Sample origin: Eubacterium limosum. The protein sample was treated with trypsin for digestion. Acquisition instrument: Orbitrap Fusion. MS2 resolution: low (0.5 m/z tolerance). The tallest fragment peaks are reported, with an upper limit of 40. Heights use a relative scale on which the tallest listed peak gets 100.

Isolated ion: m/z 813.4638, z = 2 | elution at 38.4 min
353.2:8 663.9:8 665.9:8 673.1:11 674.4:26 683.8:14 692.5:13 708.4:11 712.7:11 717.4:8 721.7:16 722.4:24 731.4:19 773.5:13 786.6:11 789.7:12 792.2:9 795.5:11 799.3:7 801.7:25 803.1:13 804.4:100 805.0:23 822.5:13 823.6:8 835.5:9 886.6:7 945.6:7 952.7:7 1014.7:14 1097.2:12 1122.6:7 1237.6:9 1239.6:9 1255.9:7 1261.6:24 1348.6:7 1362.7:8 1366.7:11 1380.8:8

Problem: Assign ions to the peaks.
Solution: parent-18^2+ at 804.4, y6 at 674.4, b6-18 at 722.4, y9 at 1014.7, y7 at 773.5, y12^2+ at 692.5, b7-18 at 835.5, b12-18 at 1362.7, b12 at 1380.8, b3-18 at 353.2, y11 at 1255.9, y8 at 886.6, b8 at 952.7

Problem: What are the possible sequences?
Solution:
#1 EIQLQQIVSEVIAR, 99%

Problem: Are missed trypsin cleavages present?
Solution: Missed cleavages: none.

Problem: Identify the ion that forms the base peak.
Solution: m/z 804.4: parent-18^2+, the whole peptide after loss of water.